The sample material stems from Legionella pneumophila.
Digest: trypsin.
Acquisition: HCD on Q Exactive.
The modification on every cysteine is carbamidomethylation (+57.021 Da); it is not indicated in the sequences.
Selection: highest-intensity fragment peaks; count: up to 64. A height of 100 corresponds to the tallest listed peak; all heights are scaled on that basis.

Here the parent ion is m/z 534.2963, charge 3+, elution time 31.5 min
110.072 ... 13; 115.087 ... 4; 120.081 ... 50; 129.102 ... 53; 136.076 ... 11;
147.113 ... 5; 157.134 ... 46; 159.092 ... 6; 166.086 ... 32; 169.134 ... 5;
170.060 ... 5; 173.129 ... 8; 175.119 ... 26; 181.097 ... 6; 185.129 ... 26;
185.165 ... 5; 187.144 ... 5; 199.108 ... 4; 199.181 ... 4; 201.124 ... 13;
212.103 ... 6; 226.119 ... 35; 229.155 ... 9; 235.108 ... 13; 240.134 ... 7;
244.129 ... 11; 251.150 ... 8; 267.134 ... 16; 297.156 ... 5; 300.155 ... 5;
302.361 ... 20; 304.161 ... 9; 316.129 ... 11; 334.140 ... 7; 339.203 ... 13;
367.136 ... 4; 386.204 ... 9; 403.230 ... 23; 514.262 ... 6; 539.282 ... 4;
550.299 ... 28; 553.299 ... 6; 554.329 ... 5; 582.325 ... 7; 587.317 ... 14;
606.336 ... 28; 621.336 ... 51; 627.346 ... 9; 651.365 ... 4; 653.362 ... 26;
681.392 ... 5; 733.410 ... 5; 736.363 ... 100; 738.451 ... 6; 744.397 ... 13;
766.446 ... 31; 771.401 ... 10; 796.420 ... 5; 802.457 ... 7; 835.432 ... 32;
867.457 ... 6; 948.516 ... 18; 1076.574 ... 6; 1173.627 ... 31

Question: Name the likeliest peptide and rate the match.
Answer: LADKPQLVDAFVER
Chance of being right: 99%

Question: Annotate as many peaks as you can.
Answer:
  120.081 imm(F)
  157.134 a2
  175.119 y1
  185.129 b2
  226.119 int. PQ
  244.129 int. DK
  300.155 b3
  304.161 y2
  334.140 int. DAF
  339.203 int. PQL
  386.204 y3-NH3
  403.230 y3
  550.299 y4
  553.299 int. PQLVD
  587.317 y10^2+
  621.336 y5
  651.365 y11^2+
  653.362 b6
  736.363 y6
  738.451 a7
  744.397 y13^2+
  766.446 b7
  835.432 y7
  948.516 y8
  1076.574 y9
  1173.627 y10